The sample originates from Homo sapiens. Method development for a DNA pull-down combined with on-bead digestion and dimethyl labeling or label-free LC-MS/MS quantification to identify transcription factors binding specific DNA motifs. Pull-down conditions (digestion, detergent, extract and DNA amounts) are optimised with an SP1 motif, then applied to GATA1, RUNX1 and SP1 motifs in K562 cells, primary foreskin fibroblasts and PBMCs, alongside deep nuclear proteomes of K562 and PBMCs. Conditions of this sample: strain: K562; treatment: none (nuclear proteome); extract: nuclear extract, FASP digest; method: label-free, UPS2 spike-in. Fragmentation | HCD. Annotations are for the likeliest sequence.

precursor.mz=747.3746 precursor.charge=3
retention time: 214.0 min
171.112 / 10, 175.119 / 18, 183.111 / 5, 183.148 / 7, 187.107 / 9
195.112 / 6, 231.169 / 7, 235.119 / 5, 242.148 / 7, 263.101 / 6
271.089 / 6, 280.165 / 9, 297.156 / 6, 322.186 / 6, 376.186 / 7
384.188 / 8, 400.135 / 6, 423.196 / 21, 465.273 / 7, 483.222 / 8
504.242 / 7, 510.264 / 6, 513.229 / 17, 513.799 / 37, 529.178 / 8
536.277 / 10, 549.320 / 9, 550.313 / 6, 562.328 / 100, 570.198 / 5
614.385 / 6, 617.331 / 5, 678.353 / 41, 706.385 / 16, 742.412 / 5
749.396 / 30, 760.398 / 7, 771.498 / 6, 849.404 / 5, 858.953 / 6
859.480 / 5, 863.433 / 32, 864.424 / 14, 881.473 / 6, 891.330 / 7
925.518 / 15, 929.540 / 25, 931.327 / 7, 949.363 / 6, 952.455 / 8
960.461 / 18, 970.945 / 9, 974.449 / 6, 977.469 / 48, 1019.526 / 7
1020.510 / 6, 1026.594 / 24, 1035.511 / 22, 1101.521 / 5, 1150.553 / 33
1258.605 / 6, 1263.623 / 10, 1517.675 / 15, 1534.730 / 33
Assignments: 175.119 = y1; 322.186 = y2; 549.320 = y4; 678.353 = y5; 749.396 = y6; 863.433 = y7; 977.469 = y8; 1534.730 = y13; 1035.511 = y18^2; 171.112 = b2; 706.385 = b7; 1019.526 = b10; 510.264 = b10^2; 1150.553 = b11; 1263.623 = b12; 960.461 = y8-NH3; 423.196 = int GEVH; 504.242 = int ENLF
Top candidate: GLLGEVHPSEMINNAENLFR [99%]
PTMs: none
Calculated monoisotopic mass: 2239.1056 Da
Residues the ladder does not order: G1-L2, L3-H7, P8-E10, N17-L18